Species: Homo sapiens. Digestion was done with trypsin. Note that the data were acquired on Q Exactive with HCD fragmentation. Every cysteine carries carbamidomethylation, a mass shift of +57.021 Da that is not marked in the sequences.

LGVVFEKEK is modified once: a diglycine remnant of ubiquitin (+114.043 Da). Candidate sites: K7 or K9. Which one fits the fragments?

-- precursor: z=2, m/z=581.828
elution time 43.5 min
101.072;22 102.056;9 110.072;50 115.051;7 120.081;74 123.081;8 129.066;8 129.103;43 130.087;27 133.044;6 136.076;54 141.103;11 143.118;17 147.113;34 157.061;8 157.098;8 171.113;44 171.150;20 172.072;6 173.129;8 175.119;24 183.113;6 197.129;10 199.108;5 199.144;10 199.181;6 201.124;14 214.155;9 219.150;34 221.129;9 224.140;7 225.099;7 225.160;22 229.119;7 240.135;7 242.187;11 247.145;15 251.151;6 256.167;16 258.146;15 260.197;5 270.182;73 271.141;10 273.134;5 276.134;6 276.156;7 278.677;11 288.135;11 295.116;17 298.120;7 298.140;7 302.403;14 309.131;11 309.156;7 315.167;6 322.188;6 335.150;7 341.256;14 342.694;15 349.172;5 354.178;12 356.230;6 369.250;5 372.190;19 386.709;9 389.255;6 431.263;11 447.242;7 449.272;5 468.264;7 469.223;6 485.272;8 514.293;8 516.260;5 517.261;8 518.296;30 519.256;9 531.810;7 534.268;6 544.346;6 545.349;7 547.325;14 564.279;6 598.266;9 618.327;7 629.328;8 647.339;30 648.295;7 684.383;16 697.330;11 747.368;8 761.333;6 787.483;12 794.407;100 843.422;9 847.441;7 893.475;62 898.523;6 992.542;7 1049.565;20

Checked against y1 at 147.113 and y2 at 276.156: K7 fits, no fit for K9. Site = K7; peptide = LGVVFEK[GG]EK.

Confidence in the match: almost certain, 99%
Fragment assignments:
| m/z | ion |
|---|---|
| 102.056 | immonium E |
| 120.081 | immonium F |
| 129.103 | y1-18 |
| 130.087 | y1-17 |
| 143.118 | a2 |
| 147.113 | y1 |
| 171.113 | b2 |
| 242.187 | a3 |
| 256.167 | int GVV |
| 258.146 | y2-18 |
| 270.182 | b3 |
| 276.156 | y2 |
| 315.167 | y4-18^2+ |
| 341.256 | a4 |
| 369.250 | b4 |
| 447.242 | y6^2+ |
| 518.296 | y3 |
| 519.256 | int FEK[GG] |
| 618.327 | int VFEK[GG] |
| 629.328 | y4-18 |
| 647.339 | y4 |
| 794.407 | y5 |
| 893.475 | y6 |
| 992.542 | y7 |
| 1049.565 | y8 |